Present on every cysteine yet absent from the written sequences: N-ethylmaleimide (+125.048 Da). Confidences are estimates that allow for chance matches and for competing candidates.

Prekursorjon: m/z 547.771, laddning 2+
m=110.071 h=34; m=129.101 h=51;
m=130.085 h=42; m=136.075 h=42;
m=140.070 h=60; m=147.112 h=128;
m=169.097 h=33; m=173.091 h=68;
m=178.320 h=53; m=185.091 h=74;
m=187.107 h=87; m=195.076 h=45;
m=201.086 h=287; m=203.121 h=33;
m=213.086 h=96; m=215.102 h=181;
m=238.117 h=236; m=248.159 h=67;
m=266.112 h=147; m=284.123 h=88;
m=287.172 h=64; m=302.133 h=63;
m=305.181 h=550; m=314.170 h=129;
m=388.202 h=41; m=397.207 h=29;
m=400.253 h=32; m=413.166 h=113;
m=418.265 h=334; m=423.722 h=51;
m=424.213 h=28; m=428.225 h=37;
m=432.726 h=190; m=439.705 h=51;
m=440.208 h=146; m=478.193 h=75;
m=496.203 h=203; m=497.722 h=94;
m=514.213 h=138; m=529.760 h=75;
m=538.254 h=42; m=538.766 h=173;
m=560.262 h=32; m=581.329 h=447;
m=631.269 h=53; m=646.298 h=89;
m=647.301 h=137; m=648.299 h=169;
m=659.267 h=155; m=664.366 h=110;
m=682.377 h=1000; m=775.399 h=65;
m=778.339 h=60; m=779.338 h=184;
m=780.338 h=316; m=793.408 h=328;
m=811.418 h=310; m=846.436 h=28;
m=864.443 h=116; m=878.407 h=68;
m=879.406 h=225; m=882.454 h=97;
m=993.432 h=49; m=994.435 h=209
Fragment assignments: y1-18 129.101, y1-17 130.085, Imm-Y 136.075, y1 147.112, int TA 173.091, a2 185.091, b2-18 195.076, int AE 201.086, b2 213.086, y2 248.159, b3-18 266.112, b3 284.123, y3-18 287.172, int TAE 302.133, y3 305.181, y7-18^2+ 397.207, y4-18 400.253, b4 413.166, y4 418.265, y8-18^2+ 432.726, b5-18 496.203, b5 514.213, parent-18^2+ 538.766, y5 581.329, b6-18 659.267, y6-18 664.366, y6 682.377, y7-18 793.408, y7 811.418, y8-18 864.443, y8 882.454
Interpretation: [Glu->pyro-Glu]-ETAETYLGTK, medium

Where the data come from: The study's record names Yarrowia lipolytica and Rhodotorula toruloides. Sample details: strain: IFO0880; material: cells; method: label-free data-dependent acquisition, Orbitrap Fusion Lumos. The enzyme used for digestion was trypsin. Precursors were fragmented using HCD.